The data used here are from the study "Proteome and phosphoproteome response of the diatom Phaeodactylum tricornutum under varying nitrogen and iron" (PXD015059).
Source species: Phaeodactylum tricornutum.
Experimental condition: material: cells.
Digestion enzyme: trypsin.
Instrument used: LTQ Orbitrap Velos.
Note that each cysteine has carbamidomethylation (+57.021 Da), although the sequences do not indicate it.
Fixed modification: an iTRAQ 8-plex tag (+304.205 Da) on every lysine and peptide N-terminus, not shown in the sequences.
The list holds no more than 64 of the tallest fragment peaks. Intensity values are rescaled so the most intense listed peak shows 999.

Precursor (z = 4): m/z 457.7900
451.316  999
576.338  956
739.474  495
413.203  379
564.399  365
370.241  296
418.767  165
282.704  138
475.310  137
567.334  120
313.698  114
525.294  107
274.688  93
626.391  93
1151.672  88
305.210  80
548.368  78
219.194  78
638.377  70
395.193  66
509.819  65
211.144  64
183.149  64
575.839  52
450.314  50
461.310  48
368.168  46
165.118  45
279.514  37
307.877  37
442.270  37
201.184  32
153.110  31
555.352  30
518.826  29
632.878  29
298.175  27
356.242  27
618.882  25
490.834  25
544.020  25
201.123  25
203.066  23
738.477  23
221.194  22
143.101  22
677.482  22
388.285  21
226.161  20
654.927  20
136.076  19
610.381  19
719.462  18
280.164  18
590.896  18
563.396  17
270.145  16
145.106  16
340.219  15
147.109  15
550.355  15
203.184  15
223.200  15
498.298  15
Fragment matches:
- 451.32: y1+ +K
- 226.16: y1++
- 564.40: y2+ +L
- 282.70: y2++
- 677.48: y3+ +L
- 442.27: b1+ +H
- 555.35: b2+ +L
- 626.39: b3+ +A
- 313.70: b3++
- 739.47: b4+ +I
- 370.24: b4++
- 418.77: b5++ +P
- 475.31: b6++ +I
- 518.83: b7++ +S
- 1151.67: b8+ +D
- 576.34: b8++
- 632.88: b9++ +L
- 509.82: b7-H2O++
- 567.33: b8-H2O++
- 183.15: internal IP-CO
- 201.12: internal IS
- 203.07: internal SD
- 211.14: internal IP
- 280.16: internal PIS-H2O
- 298.18: internal PIS
- 413.20: internal PISD
- 305.21: cleaved tag
Best candidate: HLAIPISDLLK, probability 99%
PTMs: only the fixed ones | Molecular formula: C71[13C]14H146N20[15N]2O21 | Theoretical neutral mass: 1827.1443 Da | Error: -7.3 ppm | Backbone bonds with an ion: 10 of 10 | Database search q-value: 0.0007 | Protein: CLASP N-terminal domain-containing protein (PTTT1_LOCUS54545, A0A8J9SKD7) | Location: 74-84 | Precursor neutral mass: 1827.131 Da